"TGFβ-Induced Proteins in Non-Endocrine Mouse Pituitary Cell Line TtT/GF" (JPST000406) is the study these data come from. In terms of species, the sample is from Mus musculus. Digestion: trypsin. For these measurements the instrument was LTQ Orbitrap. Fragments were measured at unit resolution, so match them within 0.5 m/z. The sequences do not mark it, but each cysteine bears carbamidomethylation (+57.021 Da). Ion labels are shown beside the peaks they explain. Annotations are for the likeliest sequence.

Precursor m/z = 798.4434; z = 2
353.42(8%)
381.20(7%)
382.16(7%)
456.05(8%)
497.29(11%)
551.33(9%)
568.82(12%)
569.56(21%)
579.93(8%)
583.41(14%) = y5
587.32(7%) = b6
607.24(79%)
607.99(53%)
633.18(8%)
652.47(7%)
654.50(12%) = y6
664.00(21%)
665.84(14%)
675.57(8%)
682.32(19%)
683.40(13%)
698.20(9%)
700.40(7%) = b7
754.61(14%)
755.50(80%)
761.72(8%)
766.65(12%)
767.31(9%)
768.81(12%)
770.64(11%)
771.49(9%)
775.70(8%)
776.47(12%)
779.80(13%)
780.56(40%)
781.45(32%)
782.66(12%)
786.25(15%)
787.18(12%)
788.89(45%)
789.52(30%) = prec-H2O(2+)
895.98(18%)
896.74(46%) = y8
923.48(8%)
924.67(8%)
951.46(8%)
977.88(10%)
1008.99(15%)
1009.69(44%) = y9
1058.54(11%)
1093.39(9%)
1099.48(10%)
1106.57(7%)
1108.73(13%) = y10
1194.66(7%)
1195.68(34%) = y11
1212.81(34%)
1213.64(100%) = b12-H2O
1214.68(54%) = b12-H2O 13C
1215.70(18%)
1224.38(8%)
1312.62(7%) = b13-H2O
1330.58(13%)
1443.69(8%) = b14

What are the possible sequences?
TEGLSVLNQAM(+15.99)AVIK(+6.02) (very strong)

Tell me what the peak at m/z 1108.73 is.
The peak at m/z 1108.73 comes from y10, that is, the last 10 residues (VLNQAMAVIK), charge 1+.

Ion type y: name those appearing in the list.
y5, y6, y8, y9, y10 and y11.